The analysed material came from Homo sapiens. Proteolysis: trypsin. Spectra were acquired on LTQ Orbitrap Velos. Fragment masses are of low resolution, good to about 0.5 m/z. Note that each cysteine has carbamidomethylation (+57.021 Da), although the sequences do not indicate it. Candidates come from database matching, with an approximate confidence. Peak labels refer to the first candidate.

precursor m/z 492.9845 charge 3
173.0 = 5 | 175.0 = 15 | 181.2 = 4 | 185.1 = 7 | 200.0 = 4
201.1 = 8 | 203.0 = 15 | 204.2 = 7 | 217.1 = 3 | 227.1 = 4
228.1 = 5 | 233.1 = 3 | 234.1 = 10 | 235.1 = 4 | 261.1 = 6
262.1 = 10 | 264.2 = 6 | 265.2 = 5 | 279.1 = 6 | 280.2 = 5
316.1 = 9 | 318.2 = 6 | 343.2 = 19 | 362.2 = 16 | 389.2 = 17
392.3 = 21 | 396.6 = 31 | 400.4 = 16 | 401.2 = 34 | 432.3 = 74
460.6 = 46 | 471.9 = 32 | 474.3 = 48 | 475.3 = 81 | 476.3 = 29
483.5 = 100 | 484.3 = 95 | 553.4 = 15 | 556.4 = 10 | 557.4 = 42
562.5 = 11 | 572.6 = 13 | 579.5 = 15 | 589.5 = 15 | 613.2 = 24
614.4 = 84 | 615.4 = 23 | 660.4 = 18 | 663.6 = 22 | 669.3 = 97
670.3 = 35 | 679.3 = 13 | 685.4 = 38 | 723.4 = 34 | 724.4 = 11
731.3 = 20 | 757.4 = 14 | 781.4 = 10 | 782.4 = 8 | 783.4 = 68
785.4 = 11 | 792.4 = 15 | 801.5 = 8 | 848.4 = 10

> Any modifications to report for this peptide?
Affirmative: a SILAC label on K1 and a SILAC label on K14.

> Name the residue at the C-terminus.
Lysine, written K.

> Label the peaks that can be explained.
557.4 is y5, 279.1 is y5^2, 614.4 is y6, 685.4 is y7, 343.2 is y7^2, 261.1 is b2, 318.2 is b3, 679.3 is b6, 792.4 is b7, 396.6 is b7^2, 432.3 is b8^2, 401.2 is b4-H2O, 460.6 is b9^2 or y4, 615.4 is y6 isotope

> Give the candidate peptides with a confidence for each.
  K[Label:2H(4)]QGTIFLAGPPLVK[Label:2H(4)] [confident]

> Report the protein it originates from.
Methylcrotonoyl-CoA carboxylase beta chain, mitochondrial (MCCC2, Q9HCC0), residues 235 to 248.